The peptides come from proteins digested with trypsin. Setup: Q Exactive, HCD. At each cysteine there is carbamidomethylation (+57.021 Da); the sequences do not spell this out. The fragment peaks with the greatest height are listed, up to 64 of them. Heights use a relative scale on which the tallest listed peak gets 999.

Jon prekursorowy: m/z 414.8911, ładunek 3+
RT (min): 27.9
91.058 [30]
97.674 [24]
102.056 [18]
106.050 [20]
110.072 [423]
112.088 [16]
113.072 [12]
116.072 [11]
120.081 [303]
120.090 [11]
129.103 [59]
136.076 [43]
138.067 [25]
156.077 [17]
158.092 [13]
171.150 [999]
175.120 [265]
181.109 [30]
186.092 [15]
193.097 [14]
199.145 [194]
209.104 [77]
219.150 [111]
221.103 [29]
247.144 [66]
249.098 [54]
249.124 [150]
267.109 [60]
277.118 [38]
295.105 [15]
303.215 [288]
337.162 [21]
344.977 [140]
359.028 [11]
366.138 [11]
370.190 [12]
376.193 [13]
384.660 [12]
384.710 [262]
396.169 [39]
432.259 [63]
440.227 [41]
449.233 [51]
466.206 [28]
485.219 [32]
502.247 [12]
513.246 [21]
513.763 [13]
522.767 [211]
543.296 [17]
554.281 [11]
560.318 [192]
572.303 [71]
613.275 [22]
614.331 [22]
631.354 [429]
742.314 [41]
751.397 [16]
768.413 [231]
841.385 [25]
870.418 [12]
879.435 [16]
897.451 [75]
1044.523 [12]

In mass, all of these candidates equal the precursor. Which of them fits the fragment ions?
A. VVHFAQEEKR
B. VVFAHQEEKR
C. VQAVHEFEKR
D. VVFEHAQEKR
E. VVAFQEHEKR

Candidate D. The counts of b and y ions that match are 7 for A, 9 for B, 4 for C, 13 for D and 7 for E.

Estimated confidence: high
Peak annotations: a2 (171.150), y5 (631.354), imm H (110.072), imm F (120.081), y2 (303.215), y1 (175.120), y6^2 (384.710), y6 (768.413), y8^2 (522.767), b2 (199.145), y4 (560.318), internal FE-CO (249.124), internal VF-CO (219.150), internal HA (209.104), y7 (897.451), y9^2 (572.303), internal VF (247.144), y3 (432.259), internal EH (267.109), internal EH-H2O (249.098), y7^2 (449.233), y7-H2O^2 (440.227), internal FE (277.118), internal FEHA (485.219), internal HA-CO (181.109), internal EHAQ (466.206), y5-NH3 (614.331), internal VFEH (513.246), internal HAQ (337.162), imm E (102.056), y4-NH3 (543.296), imm R-NH3 (112.088), y1-NH3 (158.092), y8-H2O^2 (513.763), y6-NH3^2 (376.193), y8 (1044.523)